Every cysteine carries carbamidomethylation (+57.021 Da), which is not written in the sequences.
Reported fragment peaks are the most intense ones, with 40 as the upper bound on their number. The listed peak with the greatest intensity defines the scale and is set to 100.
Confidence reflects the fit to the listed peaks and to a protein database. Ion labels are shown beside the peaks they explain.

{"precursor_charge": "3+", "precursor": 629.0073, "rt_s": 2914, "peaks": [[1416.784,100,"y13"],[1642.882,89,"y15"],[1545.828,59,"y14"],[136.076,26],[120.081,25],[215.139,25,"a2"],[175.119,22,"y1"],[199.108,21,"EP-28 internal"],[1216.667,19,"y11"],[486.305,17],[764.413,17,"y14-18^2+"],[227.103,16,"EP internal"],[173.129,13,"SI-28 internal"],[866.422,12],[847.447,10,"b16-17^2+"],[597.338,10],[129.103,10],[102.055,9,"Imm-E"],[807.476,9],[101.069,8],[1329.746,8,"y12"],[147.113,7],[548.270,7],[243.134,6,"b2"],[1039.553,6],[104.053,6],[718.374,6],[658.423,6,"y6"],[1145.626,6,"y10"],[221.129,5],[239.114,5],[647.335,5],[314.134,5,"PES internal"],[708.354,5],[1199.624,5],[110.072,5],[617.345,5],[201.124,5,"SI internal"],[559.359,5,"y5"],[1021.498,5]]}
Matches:
1. LEPESIASRDEVGILTR, 99%
Chemical formula: C80H137N23O29
Explained intensity: 70%
Bond coverage: 9 of 16
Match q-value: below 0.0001
Measured neutral mass: 1884.000 Da

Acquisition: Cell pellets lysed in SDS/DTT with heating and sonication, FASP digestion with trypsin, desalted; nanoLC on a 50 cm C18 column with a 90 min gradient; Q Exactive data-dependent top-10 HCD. Enzymatic digestion was performed using trypsin. MS instrument: Q Exactive.